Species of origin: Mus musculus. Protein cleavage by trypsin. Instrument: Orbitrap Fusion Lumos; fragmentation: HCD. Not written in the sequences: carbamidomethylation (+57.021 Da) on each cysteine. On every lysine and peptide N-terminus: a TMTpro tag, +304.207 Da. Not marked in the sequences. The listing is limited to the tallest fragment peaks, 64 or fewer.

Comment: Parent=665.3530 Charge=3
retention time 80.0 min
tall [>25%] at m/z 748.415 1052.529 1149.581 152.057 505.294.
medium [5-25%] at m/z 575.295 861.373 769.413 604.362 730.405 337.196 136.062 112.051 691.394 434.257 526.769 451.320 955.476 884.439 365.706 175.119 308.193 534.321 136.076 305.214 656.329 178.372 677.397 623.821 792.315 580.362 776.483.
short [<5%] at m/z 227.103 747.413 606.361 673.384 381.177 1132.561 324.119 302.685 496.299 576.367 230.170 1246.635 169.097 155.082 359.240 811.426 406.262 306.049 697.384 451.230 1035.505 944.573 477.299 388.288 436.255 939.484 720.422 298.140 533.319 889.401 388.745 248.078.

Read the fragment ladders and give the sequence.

The neutral mass calculated from the precursor m/z 665.3530 and charge 3+ is 1993.037 Da.

y ladder as read from the C-terminus, with water plus a proton (19.018) as the base:
y1 175.119: +156.101 = R
y3 359.240: +184.121 = tentatively A + L/I, order unknown
y4 496.299: +137.059 = H
y5 656.329: +160.030 = C(+57.02)
y6 769.413: +113.084 = L/I
y7 884.439: +115.026 = D
y8 955.476: +71.037 = A
y9 1052.529: +97.053 = P
y10 1149.581: +97.052 = P
y11 1246.635: +97.054 = P
From the end of the y ladder to the whole peptide (MH+): 747.41 = a gap, not read here

b series, N-terminal end first, starting from the mass of a proton (1.007):
b1 434.257: +433.250 = E with the terminal +304.21
b2 505.294: +71.037 = A
b3 604.362: +99.068 = V
b4 691.394: +87.032 = S
b5 748.415: +57.021 = G

These steps get as far as EAVSGPPPADLCH[gap 184.121]R, leaving the gaps open. Leu and Ile weigh the same, so both are written L.

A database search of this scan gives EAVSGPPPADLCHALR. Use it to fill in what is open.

184.121 Da is AL, whose residues add up to 184.121.
Its calculated mass is 1993.038 Da, and the precursor gives 1993.037.

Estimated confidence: 99%
Peak annotations:
y1	175.119
y3	359.240
y4	496.299
y5	656.329
y6	769.413
y7	884.439
y8	955.476
y9	1052.529
y9++	526.769
y10	1149.581
y10++	575.295
y11	1246.635
y11++	623.821
b1	434.257
b2	505.294
b3	604.362
b4	691.394
b5	748.415
y9-NH3	1035.505
y10-NH3	1132.561
b4-H2O	673.384
b5-H2O	730.405
a1	406.262
a2	477.299
a3	576.367
a5	720.422
int GP	155.082
int PA	169.097
int PPAD	381.177
cleaved tag	305.214